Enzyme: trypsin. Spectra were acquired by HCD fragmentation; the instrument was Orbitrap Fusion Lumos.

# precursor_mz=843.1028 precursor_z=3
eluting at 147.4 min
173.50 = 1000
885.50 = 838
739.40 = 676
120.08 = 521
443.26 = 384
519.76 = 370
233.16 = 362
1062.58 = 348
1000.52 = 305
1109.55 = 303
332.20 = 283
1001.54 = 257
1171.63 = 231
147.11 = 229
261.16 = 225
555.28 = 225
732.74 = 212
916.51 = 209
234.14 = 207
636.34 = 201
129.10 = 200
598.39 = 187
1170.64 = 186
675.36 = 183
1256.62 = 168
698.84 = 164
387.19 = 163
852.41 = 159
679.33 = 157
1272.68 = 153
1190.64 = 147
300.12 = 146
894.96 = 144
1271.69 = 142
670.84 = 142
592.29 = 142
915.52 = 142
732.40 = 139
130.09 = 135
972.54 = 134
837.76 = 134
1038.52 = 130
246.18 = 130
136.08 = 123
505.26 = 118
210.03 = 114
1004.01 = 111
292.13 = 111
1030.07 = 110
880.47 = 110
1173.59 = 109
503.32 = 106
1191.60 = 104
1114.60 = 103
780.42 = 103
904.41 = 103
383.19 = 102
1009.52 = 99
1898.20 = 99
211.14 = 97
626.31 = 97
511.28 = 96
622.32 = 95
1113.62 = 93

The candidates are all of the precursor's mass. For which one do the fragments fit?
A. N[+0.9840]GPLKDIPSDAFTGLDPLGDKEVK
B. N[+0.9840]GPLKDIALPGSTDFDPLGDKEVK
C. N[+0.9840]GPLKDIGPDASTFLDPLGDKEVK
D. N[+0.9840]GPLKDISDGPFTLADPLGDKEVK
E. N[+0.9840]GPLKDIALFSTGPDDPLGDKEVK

Answer: A
Number of matched b and y ions: 22 for A, 12 for B, 13 for C, 12 for D and 12 for E.

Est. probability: 0.95
Ion assignments:
120.08 → imm(F)
129.10 → y1-H2O
130.09 → y1-NH3
147.11 → y1
211.14 → int(PL)
246.18 → y2
300.12 → int(PSD)
383.19 → b4
387.19 → int(TGLD)
443.26 → y8++
503.32 → y4
511.28 → b5
519.76 → b10++
555.28 → b11++
626.31 → b6
636.34 → y12++
675.36 → y6
679.33 → b13++
698.84 → b14-H2O++
739.40 → b7
885.50 → y8
894.96 → y17++
1000.52 → y9
1004.01 → b20-H2O++
1038.52 → b10
1109.55 → b11
1113.62 → y10
1170.64 → y11
1171.63 → y11 M+1
1256.62 → b12
1271.69 → y12